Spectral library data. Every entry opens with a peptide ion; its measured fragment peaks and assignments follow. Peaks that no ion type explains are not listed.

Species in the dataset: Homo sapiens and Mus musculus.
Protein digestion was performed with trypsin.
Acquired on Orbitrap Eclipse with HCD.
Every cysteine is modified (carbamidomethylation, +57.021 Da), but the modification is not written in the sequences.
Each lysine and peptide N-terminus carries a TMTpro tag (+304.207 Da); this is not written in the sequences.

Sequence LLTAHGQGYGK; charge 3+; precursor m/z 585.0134
136.08 (25.6%) [immonium Y]
167.09 (4.6%) [int. HG-CO]
181.11 (4.4%) [int. AH-CO]
186.09 (5.2%) [int. GQ]
195.09 (12.1%) [int. HG]
209.10 (6.3%) [int. AH]
243.11 (5.8%) [int. GQG]
305.22 (41.0%) [whole tag]
323.15 (5.5%) [int. HGQ]
380.17 (3.9%) [int. HGQG]
390.30 (15.5%) [a1]
418.30 (54.4%) [b1]
420.77 (25.7%) [b5²⁺]
449.28 (20.6%) [b6²⁺]
451.32 (69.6%) [y1]
503.39 (4.6%) [a2]
508.34 (54.9%) [y2]
513.31 (8.7%) [b7²⁺]
525.79 (9.0%) [y7²⁺]
531.38 (37.0%) [b2]
541.82 (11.1%) [b8²⁺]
604.44 (5.7%) [a3]
614.42 (28.0%) [b3-H2O]
632.43 (70.8%) [b3]
671.41 (19.3%) [y3]
675.47 (14.3%) [a4]
685.46 (31.5%) [b4-H2O]
703.47 (100.0%) [b4]
728.43 (46.4%) [y4]
812.53 (7.7%) [a5]
839.46 (6.6%) [y5-NH3]
840.53 (6.4%) [b5]
856.49 (7.2%) [y5]
896.48 (7.5%) [y6-NH3]
897.55 (5.0%) [b6]
913.51 (31.1%) [y6]
1050.56 (7.6%) [y7]
How sure: 0.99

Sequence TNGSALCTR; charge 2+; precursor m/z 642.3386
158.09 (28.5%) [y1-NH3]
175.12 (100.0%) [y1]
259.14 (25.6%) [y2-NH3]
276.17 (25.9%) [y2]
305.21 (29.1%) [whole tag]
330.14 (8.6%) [int. NGSA]
378.27 (7.5%) [a1]
406.26 (20.1%) [b1]
419.17 (41.2%) [y3-NH3]
436.20 (21.8%) [y3]
520.31 (12.4%) [b2]
532.25 (10.3%) [y4-NH3]
549.28 (18.2%) [y4]
577.33 (11.2%) [b3]
620.32 (23.6%) [y5]
633.34 (9.1%) [p-H2O²⁺]
633.83 (11.8%) [p-NH3²⁺]
636.36 (7.6%) [a4]
646.35 (25.8%) [b4-H2O]
664.36 (42.3%) [b4]
707.35 (13.3%) [y6]
707.40 (20.7%) [a5]
717.39 (9.4%) [b5-H2O]
735.40 (98.8%) [b5]
747.34 (7.1%) [y7-NH3]
764.37 (35.8%) [y7]
820.49 (8.9%) [a6]
848.48 (40.7%) [b6]
861.39 (23.7%) [y8-NH3]
878.41 (39.6%) [y8]
1008.51 (10.1%) [b7]
How sure: 0.99

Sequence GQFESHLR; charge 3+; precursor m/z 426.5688
120.08 (100.0%) [immonium F]
157.11 (1.5%) [y1-H2O]
158.09 (7.4%) [y1-NH3]
175.12 (46.0%) [y1]
197.10 (6.8%) [int. SH-CO]
207.09 (4.3%) [int. SH-H2O]
213.13 (13.6%) [y3²⁺]
223.16 (7.0%) [int. HL-CO]
225.10 (33.5%) [int. SH]
249.12 (2.1%) [int. FE-CO]
251.15 (9.2%) [int. HL]
256.65 (3.8%) [y4²⁺]
271.18 (8.4%) [y2-NH3]
277.12 (1.8%) [int. FE]
288.20 (28.7%) [y2]
305.21 (18.7%) [whole tag]
312.17 (1.5%) [y5-H2O²⁺]
320.17 (2.7%) [int. SHL-H2O]
334.24 (8.4%) [a1]
336.13 (14.6%) [int. ESH-H2O]
338.18 (9.7%) [int. SHL]
354.14 (8.5%) [int. ESH]
362.24 (67.2%) [b1]
408.24 (8.3%) [y3-NH3]
462.30 (30.6%) [a2]
467.23 (2.2%) [int. ESHL]
473.27 (6.1%) [b2-NH3]
490.29 (64.1%) [b2]
494.28 (3.4%) [y4-H2O]
495.27 (6.0%) [y4-NH3]
501.21 (1.6%) [int. FESH]
512.29 (45.4%) [y4]
609.37 (9.7%) [a3]
620.34 (3.6%) [b3-NH3]
623.33 (13.1%) [y5-H2O]
624.31 (2.2%) [y5-NH3]
637.36 (7.9%) [b3]
641.34 (22.4%) [y5]
766.40 (2.2%) [b4]
770.39 (1.4%) [y6-H2O]
771.38 (1.2%) [y6-NH3]
788.40 (9.1%) [y6]
899.44 (2.5%) [y7-NH3]
How sure: 0.99